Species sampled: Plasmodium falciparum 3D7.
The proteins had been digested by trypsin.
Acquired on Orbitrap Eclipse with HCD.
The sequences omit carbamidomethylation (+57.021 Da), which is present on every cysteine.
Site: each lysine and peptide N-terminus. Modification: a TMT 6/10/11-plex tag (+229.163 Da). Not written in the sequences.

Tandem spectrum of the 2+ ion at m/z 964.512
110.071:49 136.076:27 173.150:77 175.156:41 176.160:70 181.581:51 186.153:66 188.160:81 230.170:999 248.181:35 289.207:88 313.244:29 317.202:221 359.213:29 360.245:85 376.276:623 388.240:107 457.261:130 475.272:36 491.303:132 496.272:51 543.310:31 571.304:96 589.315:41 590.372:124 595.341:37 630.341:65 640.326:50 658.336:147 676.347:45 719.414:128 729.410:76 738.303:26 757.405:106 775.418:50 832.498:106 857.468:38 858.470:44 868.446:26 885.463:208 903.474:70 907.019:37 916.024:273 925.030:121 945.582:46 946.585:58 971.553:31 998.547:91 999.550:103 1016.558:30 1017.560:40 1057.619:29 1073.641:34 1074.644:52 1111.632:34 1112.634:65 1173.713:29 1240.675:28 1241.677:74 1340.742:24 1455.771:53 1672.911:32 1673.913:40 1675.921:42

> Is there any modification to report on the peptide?
Yes, modified as follows: phosphorylation on S5.

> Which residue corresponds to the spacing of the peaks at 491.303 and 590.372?
For a gap of 99.069, the match is valine (V), with residue mass 99.068.

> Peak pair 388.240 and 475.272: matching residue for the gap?
Here the gap is 87.032, a match for serine (S) with its residue mass of 87.032.

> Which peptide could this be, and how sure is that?
SASNS[Phospho]VQIIEVDK, probable

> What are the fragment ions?
intact tag	230.170
y1	376.276
b1	317.202
b7-98	885.463
b5-98	658.336
y2	491.303
b3-18	457.261
y4	719.414
y3	590.372
b2	388.240
b6-98	757.405
y5	832.498
b8-98 iso1	999.550
b4-18	571.304
b8-98	998.547
a1	289.207
a2	360.245
y6	945.582
b4	589.315
b3	475.272
y7	1073.641
b9-98	1111.632
b10-98	1240.675
b5-18	738.303

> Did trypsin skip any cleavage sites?
Zero.